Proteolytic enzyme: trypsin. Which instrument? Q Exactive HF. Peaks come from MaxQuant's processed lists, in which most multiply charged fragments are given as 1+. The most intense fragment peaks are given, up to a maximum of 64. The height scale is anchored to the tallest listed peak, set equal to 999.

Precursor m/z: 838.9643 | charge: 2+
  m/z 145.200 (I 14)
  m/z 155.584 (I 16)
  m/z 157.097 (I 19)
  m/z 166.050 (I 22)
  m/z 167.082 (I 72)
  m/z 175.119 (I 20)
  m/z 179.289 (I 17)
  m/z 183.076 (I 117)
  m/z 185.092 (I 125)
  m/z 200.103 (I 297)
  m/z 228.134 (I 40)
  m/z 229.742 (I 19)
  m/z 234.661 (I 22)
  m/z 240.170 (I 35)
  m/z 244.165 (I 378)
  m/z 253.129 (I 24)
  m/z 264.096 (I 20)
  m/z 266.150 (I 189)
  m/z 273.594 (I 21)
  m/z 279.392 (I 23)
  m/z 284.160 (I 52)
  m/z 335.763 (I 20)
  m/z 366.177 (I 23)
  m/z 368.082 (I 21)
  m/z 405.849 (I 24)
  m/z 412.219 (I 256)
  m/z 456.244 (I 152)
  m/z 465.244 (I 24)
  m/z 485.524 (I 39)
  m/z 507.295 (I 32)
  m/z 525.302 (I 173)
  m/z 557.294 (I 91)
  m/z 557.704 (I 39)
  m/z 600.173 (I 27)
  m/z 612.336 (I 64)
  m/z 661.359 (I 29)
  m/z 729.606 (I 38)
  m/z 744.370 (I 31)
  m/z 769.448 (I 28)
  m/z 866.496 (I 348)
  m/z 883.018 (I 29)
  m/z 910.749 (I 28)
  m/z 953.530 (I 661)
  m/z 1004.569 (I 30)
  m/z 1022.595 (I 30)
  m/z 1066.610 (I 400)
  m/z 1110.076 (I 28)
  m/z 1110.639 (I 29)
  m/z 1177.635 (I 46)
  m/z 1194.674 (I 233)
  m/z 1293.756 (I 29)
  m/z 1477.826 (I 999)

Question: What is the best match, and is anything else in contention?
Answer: AQPSVQISPVLTPDPK [very high]

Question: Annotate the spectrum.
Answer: 157.097: internal-PS-CO | 167.082: internal-PS-H2O | 183.076: b2-NH3 | 185.092: internal-PS | 200.103: b2 | 228.134: internal-VQ | 244.165: y2 | 266.150: internal-PSV-H2O | 284.160: internal-PSV | 366.177: b4-H2O | 412.219: internal-QPSV | 456.244: y4 | 465.244: b5-H2O | 525.302: y10-NH3^2+ | 557.294: y5 | 612.336: internal-PSVQIS | 769.448: y7 | 866.496: y8 | 953.530: y9 | 1066.610: y10 | 1177.635: y11-NH3 | 1194.674: y11 | 1293.756: y12 | 1477.826: y14